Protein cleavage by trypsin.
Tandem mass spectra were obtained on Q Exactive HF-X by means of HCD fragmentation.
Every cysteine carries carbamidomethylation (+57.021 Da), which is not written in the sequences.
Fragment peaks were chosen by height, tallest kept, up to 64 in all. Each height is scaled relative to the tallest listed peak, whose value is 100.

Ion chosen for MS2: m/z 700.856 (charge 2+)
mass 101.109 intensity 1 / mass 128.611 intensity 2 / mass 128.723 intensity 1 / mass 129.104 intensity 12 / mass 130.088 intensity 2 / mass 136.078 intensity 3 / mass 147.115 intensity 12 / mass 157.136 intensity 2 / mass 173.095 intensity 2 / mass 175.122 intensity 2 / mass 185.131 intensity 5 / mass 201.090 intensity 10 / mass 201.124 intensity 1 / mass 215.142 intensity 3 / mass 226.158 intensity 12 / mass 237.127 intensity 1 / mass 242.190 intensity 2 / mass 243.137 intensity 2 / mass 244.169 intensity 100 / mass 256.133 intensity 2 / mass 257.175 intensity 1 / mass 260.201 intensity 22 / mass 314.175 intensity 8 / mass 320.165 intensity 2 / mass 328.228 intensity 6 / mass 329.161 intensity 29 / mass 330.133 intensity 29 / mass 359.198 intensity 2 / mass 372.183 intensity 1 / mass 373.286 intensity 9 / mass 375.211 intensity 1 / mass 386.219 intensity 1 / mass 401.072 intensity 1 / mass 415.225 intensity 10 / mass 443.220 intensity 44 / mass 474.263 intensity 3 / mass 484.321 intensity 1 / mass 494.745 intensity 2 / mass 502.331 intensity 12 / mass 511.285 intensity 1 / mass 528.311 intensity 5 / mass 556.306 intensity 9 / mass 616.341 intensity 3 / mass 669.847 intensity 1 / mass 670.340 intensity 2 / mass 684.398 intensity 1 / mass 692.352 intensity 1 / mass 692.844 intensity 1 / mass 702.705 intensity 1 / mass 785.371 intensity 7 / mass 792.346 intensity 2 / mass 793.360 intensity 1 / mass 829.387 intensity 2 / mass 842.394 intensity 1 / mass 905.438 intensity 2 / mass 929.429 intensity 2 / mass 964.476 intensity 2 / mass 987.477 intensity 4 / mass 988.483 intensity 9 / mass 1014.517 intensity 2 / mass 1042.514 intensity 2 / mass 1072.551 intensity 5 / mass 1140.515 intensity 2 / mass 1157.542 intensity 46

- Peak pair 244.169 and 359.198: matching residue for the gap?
  Gap: 115.029 | Match: aspartate (D) | Residue mass: 115.027

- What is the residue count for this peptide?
  It contains 13 residues.

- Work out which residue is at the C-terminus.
  Lysine, K.

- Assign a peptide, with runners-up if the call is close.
  RGDPLMDGSIDPK - 0.99

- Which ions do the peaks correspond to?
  {"244.169": "y2", "1157.542": "b11", "329.161": "b3", "226.158": "y2-H2O", "147.115": "y1", "129.104": "y1-H2O", "785.371": "b7", "1072.551": "y10", "616.341": "y6", "130.088": "y1-NH3", "359.198": "y3", "1042.514": "b10", "670.340": "b6", "1140.515": "b11-NH3", "1014.517": "a10", "929.429": "b9", "842.394": "b8", "101.109": "Imm-K"}

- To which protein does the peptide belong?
  DNA-directed RNA polymerase subunit beta' (rpoC, P77839, Brochothrix thermosphacta), residues 1020 to 1032.

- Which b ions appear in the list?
  b3, b6, b7, b8, b9, b10 and b11.